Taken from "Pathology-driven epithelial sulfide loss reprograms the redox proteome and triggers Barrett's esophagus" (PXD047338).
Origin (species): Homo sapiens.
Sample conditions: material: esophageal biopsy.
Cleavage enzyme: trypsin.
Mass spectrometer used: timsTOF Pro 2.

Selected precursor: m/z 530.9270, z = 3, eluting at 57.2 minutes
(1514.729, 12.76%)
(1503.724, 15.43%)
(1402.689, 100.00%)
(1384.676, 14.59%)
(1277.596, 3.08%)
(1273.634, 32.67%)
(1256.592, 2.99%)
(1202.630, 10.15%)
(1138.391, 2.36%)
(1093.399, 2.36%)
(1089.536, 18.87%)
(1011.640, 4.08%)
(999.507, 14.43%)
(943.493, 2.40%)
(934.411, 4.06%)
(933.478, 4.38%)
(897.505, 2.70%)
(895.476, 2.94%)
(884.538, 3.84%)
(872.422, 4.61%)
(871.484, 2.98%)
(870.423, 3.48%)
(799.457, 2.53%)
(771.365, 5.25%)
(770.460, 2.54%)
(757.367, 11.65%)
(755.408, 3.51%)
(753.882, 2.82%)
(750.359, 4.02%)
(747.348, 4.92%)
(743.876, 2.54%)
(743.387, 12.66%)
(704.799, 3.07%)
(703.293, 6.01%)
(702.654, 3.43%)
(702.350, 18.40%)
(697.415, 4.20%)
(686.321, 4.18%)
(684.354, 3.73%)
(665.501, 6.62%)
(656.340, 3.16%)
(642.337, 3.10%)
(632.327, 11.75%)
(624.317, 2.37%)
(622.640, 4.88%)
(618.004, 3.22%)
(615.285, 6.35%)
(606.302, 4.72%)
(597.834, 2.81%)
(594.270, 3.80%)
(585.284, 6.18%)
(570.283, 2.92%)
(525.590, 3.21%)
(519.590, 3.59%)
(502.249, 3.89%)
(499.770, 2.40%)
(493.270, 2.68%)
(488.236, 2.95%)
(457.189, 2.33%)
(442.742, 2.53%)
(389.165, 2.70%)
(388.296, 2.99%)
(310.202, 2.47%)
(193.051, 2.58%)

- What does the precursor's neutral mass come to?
  Result 1589.759 Da; calc: (m/z − 1.00728) × 3.

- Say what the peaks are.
  b_4 (389.165), b_5 (502.249), b_10-H2O^2 (585.284), y_5 (632.327), y_12-NH3^2 (743.876), y_6 (747.348), y_8 (1089.536), y_9 (1202.630), y_10 (1273.634), y_11-H2O (1384.676), y_11 (1402.689), y_12 (1503.724)

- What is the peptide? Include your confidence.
  STEALRWDLDQEK, probability 99%

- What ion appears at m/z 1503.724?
  The peak at m/z 1503.724 is assigned to y_12, which represents the last 12 residues (TEALRWDLDQEK), charge 1+.